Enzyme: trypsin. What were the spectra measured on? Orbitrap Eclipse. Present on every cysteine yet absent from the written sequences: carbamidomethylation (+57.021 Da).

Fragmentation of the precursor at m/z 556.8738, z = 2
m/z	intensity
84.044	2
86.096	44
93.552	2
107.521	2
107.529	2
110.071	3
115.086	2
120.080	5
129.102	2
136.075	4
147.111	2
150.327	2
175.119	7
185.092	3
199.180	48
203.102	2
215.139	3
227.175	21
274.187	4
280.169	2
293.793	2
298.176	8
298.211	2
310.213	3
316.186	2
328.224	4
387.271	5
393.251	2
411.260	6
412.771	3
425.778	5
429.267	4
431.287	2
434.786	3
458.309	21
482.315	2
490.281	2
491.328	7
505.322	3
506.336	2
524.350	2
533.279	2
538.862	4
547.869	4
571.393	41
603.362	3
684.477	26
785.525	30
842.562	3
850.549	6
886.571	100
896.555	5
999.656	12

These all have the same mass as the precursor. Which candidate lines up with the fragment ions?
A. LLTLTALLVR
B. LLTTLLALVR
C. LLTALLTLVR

Answer B: LLTTLLALVR.

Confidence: firm
Peak labels: 175.119 (y1+), 274.187 (y2+), 387.271 (y3+), 458.309 (y4+), 571.393 (y5+), 684.477 (y6+), 785.525 (y7+), 886.571 (y8+), 999.656 (y9+), 227.175 (b2+), 328.224 (b3+), 429.267 (b4+), 434.786 (y8-H2O++), 491.328 (y9-H2O++), 310.213 (b3-H2O+), 411.260 (b4-H2O+), 524.350 (b5-H2O+), 199.180 (a2+), 547.869 (p-H2O++), 185.092 (TT-H2O internal), 203.102 (TT internal), 215.139 (LT internal), 298.176 (LTT-H2O internal), 298.211 (LLA internal), 316.186 (LTT internal), 86.096 (L/I immonium)